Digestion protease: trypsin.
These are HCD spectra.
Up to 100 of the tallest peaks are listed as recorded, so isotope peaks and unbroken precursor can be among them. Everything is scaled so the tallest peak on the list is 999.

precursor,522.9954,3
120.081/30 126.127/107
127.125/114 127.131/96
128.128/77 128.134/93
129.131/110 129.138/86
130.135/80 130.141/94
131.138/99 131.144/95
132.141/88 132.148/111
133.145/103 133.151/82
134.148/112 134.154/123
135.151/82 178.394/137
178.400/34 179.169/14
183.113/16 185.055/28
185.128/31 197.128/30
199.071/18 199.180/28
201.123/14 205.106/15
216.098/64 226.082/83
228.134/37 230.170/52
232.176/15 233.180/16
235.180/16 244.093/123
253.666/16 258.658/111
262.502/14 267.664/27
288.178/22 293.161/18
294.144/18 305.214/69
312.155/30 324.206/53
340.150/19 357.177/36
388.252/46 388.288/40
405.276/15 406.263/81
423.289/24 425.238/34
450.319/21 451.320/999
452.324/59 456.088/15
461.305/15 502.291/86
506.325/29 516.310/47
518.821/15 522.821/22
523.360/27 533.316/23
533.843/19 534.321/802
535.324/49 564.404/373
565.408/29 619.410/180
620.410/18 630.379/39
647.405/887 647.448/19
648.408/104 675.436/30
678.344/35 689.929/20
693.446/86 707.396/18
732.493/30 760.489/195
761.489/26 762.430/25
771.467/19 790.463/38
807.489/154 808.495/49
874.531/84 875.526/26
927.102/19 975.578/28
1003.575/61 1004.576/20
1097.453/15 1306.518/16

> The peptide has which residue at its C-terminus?
Lysine, written K.

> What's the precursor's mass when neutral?
Using (m/z − 1.00728) × 3, the mass is 1565.964 Da.

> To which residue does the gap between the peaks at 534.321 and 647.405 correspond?
Taking the difference yields 113.084, in agreement with leucine or isoleucine (L/I), residue mass 113.084.

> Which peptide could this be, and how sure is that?
1. (tmtpro)-TQLLNEIK(tmtpro) | 99%

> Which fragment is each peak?
y1 = 451.320, b3 = 647.405, b2 = 534.321, y2 = 564.404, b4 = 760.489, a3 = 619.410, y4 = 807.489, reporter = 134.154, NE internal = 244.093, reporter = 127.125, reporter = 134.148, reporter = 132.148, reporter = 129.131, reporter = 126.127, b3 isotope = 648.408, reporter = 133.145, reporter = 131.138, reporter = 127.131, reporter = 131.144, reporter = 130.141, reporter = 128.134, reporter = 132.141, y3 = 693.446, reporter = 129.138, b5 = 874.531, NE-H2O internal = 226.082, reporter = 135.151, reporter = 133.151, b1 = 406.263, reporter = 130.135, reporter = 128.128, cleaved tag = 305.214, NE-CO internal = 216.098, b6 = 1003.575, y1 isotope = 452.324, b2 isotope = 535.324, y4 isotope = 808.495, b2-H2O = 516.310, b3-NH3 = 630.379, y4-NH3 = 790.463, LN internal = 228.134, LNE internal = 357.177, y3-H2O = 675.436, a4 = 732.493, y2 isotope = 565.408, a2 = 506.325, a6 = 975.578, b4 isotope = 761.489, b6 isotope = 1004.576, a3 isotope = 620.410

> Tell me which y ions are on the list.
y1, y2, y3 and y4.

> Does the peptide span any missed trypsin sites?
No site was missed.